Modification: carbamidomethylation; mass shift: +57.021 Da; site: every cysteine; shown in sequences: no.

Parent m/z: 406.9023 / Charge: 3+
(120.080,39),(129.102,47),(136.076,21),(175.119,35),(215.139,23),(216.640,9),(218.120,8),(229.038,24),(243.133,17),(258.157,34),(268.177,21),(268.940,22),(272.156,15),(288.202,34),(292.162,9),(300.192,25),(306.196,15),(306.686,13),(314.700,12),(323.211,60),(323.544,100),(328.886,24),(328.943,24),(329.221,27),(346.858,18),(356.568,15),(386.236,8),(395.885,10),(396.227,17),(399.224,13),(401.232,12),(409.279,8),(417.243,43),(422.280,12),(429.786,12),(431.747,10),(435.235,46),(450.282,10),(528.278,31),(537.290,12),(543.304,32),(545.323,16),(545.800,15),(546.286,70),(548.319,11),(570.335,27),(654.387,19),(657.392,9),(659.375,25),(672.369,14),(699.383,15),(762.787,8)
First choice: KRFQLEELR
Estimated probability: 99%
Formula: C54H91N17O15 | Calculated mass: 1217.6881 Da | Precursor mass error: -2.4 ppm | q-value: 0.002 | Protein match: Ataxin-2-like protein (ATXN2L, Q8WWM7) | Position in protein: 538-546
Interpreted peaks: {"175.119": "y1", "288.202": "y2", "417.243": "y3", "546.286": "y4", "659.375": "y5", "545.800": "y8++", "216.640": "b3++", "528.278": "y4-H2O", "537.290": "y8-NH3++", "268.177": "b2-NH3", "543.304": "b4-NH3", "272.156": "b4-NH3++", "401.232": "prec-NH3+++", "120.080": "immonium F"}

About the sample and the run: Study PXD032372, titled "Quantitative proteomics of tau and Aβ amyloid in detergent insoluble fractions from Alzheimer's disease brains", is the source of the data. Organism of origin: Homo sapiens. Sample details: material: frontal cortex; clinical group: Alzheimer's disease. The digest was prepared with Lys-N. Setup: Orbitrap Eclipse, HCD.